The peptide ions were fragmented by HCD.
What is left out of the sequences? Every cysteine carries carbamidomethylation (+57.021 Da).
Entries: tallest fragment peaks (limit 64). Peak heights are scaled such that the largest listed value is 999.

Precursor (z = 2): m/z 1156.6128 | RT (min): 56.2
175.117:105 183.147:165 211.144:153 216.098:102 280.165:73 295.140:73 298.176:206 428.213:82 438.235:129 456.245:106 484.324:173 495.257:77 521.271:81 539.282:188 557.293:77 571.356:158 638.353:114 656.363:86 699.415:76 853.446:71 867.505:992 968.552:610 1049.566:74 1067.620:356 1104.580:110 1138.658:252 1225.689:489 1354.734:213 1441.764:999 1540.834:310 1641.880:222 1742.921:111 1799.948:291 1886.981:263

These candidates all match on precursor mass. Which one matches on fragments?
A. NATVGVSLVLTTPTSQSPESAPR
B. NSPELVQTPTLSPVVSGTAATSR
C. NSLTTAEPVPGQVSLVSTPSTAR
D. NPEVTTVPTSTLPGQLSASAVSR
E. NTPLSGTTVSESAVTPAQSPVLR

E

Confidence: 0.99
Ions assigned: y1 (175.117); int PL-CO (183.147); int PL (211.144); b2 (216.098); int PLS-H2O (280.165); b3-H2O (295.140); int PLS (298.176); int PLSGT (456.245); y4 (484.324); b5-H2O (495.257); int PLSGTT (557.293); y5 (571.356); y6 (699.415); b9-H2O (853.446); y8 (867.505); y9 (968.552); y10 (1067.620); y11 (1138.658); y12 (1225.689); y13 (1354.734); y14 (1441.764); y15 (1540.834); y16 (1641.880); y17 (1742.921); y18 (1799.948); y19 (1886.981)